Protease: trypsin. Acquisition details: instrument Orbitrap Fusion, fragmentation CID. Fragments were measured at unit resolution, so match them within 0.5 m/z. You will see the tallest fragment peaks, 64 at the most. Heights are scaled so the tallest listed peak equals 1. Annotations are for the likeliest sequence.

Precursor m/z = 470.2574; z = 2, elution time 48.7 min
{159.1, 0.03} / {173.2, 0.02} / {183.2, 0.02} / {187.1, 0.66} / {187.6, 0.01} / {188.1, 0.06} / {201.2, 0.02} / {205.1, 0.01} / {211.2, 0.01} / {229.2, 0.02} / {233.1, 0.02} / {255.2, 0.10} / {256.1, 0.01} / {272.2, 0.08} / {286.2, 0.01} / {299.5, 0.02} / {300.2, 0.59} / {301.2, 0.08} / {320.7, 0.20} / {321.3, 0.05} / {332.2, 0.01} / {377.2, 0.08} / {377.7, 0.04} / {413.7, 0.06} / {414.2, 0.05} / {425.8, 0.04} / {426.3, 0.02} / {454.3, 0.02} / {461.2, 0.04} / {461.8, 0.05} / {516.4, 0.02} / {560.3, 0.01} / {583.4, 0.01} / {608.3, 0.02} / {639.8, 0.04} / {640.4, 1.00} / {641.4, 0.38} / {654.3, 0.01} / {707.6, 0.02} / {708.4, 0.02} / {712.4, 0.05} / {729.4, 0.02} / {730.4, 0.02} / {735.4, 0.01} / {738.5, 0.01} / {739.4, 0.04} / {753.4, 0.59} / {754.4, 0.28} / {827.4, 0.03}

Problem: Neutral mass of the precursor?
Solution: 938.500 Da. Working: subtract the proton mass 1.00728 from the m/z, then multiply by 2.

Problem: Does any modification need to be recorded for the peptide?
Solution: No modifications to list.

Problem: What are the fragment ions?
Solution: 286.2 y3; 414.2 y4; 640.4 y6; 320.7 y6 2+; 753.4 y7; 300.2 b3; 425.8 b8 2+; 159.1 a2; 272.2 a3; 187.1 y2 or b2; 377.2 y7 2+ or b7 2+; 461.2 precursor-H2O 2+; 641.4 y6 13C; 754.4 y7 13C

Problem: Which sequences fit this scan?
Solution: DALPEKVPA, 0.99

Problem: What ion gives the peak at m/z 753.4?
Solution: The peak at m/z 753.4 comes from y7, that is, the last 7 residues (LPEKVPA), charge 1+.

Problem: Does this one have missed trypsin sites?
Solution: Missed cleavage count: 1; located after K6.